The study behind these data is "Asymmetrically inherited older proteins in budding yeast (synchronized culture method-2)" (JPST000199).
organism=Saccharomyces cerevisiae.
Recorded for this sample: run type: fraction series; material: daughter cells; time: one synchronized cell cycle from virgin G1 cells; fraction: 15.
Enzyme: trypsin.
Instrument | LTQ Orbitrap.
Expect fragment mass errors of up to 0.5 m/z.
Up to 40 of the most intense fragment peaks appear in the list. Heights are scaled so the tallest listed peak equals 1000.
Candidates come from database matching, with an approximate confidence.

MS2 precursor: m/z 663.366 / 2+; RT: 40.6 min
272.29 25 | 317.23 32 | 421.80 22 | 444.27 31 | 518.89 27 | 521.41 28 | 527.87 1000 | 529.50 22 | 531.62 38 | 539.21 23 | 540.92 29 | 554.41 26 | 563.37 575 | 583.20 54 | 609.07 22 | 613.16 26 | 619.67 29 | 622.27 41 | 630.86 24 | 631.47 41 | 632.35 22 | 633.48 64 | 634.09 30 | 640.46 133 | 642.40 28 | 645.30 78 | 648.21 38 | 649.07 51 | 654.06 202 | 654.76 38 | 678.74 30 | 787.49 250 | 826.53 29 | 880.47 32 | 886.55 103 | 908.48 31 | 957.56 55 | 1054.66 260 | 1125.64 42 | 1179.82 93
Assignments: b3 (272.29); y3 (317.23); b6-H2O (521.41); y10^2+ (527.87); y11^2+ (563.37); y6 (640.46); y7 (787.49); b9 (880.47); y8 (886.55); y9 (957.56); y10 (1054.66); y11 (1125.64); b12 (1179.82)
Candidate sequences:
1. SIAPAVFGHEAVK (99%)
PTMs: none; Matched intensity: 71%; Precursor neutral mass: 1324.717 Da; Order taken from the database: S1-I2, G8-H9, A11-V12